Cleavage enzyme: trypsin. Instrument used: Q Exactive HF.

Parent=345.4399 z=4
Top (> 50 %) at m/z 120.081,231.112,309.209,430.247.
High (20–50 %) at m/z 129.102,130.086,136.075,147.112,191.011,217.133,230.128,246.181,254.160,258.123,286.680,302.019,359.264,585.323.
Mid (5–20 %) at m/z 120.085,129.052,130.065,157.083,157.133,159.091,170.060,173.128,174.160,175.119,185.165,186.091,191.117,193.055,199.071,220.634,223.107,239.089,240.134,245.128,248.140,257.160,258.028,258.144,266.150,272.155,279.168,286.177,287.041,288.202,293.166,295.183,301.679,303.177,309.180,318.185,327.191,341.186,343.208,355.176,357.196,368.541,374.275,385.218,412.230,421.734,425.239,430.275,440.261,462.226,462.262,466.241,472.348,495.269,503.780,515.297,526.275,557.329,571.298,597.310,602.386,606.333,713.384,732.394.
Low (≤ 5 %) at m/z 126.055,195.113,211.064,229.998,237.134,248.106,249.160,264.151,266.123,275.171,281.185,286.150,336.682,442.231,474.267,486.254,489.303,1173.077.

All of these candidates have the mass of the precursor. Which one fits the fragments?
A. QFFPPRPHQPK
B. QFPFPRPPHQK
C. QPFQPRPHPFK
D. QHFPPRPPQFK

Result: B, QFPFPRPPHQK.

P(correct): 99%
Peak labels: 120.08: imm F | 129.10: y1-H2O | 130.09: y1-NH3 | 147.11: y1 | 248.14: a2 | 257.16: y2-H2O | 258.12: b2-H2O | 258.14: y2-NH3 | 275.17: y2 | 341.19: parent-NH3++++ | 355.18: b3-H2O | 368.54: y9+++ | 412.23: y3 | 421.73: y7-NH3++ | 430.25: y7++ | 495.27: y8-NH3++ | 503.78: y8++ | 585.32: internal-PRPPH | 606.33: y5 | 713.38: internal-PRPPHQ